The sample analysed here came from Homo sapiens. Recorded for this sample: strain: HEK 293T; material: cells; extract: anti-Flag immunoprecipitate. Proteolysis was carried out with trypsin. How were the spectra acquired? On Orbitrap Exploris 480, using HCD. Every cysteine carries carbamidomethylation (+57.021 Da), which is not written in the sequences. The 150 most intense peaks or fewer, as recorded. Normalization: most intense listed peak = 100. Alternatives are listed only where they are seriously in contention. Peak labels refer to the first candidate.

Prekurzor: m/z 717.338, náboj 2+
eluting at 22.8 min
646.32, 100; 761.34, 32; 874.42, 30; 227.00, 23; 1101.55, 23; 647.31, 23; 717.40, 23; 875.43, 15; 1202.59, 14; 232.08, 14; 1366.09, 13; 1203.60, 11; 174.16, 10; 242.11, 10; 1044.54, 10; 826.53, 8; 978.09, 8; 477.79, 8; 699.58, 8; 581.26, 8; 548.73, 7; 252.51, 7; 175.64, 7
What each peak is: 646.32 y6; 761.34 y7 +D; 874.42 y8 +I; 1044.54 y10 +GI; 1101.55 y11 +G; 1202.59 y12 +T; 232.08 b2 +AC; 875.43 y8 isotope; 1203.60 y12 isotope
Best hit: ACTGGIIDPSTGER
Estimated probability: 0.90
Modified residues: only the fixed ones | Molecular formula: C57H96N18O23S | Backbone bonds with an ion: 6 of 13 | Source protein: Plectin (PLEC, Q15149) | Protein positions: 4453-4466 | Species: Homo sapiens | Precursor neutral mass: 1432.661 Da